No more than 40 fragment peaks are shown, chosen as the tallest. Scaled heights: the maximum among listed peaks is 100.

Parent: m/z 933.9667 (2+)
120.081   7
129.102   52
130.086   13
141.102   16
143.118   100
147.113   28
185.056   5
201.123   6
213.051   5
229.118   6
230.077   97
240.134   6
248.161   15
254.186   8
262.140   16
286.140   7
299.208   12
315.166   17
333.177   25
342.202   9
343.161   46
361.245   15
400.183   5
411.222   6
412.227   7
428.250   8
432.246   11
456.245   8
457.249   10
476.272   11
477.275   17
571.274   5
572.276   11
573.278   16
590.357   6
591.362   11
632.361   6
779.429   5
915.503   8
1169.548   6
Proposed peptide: (+57.02)-IKENGVC(+57.02)TEFSLVADK [0.70]
Measured neutral mass: 1865.919 Da
Annotation:
* 143.118 = a1
* 129.102 = y1-H2O
* 147.113 = y1
* 333.177 = y3
* 315.166 = y3-H2O
* 262.140 = y2
* 130.086 = y1-NH3
* 299.208 = b2
* 432.246 = y4
* 428.250 = b3
* 286.140 = int(VAD)
* 120.081 = immonium F
* 1169.548 = y10
* 632.361 = y6
* 411.222 = b3-NH3
* 400.183 = int(ENGV)
* 779.429 = y7

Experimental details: Species sampled: Rattus norvegicus. Proteins were cut into peptides with trypsin.